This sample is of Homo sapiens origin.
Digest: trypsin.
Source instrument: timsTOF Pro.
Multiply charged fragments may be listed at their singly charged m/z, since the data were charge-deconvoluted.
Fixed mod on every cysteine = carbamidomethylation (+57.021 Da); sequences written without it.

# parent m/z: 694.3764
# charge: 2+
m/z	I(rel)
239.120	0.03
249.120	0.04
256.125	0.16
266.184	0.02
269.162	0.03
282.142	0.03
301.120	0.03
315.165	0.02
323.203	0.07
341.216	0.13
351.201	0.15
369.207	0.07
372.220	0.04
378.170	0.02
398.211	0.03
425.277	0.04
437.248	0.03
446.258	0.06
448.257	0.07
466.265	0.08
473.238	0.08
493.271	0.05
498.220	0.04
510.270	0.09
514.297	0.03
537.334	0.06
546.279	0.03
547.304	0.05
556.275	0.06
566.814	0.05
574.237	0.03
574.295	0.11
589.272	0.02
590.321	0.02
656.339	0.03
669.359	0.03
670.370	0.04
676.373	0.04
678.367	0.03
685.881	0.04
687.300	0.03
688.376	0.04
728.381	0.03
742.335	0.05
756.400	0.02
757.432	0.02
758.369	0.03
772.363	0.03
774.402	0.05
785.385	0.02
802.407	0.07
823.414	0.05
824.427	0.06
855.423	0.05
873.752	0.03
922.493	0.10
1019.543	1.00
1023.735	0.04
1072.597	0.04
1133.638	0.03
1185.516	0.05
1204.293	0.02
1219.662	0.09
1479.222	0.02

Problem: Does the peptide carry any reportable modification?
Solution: No reportable modification.

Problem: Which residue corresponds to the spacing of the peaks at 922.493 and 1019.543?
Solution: Peak-to-peak difference 97.050; matches proline (P), residue mass 97.053.

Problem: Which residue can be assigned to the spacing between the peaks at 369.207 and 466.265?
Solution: The difference is 97.058, which corresponds to proline (P), residue mass 97.053.

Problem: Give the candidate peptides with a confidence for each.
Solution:
1. PASLPVEFTIDAK: 0.99

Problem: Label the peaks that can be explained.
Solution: 249.120 -> int. FT, 256.125 -> b3, 315.165 -> y3-H2O, 341.216 -> a4, 351.201 -> b4-H2O, 369.207 -> b4, 446.258 -> y4, 448.257 -> b5-H2O, 466.265 -> b5, 473.238 -> int. PVEF, 510.270 -> y9 2+, 547.304 -> y5, 566.814 -> y10 2+, 676.373 -> b7-H2O, 823.414 -> y7, 922.493 -> y8, 1019.543 -> y9, 1219.662 -> y11

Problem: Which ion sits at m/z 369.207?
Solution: m/z 369.207 = b4; the first 4 residues (PASL), charge 1+.

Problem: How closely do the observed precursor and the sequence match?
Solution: The calculated m/z equals 694.3770; accordingly, the error equals -0.9 ppm.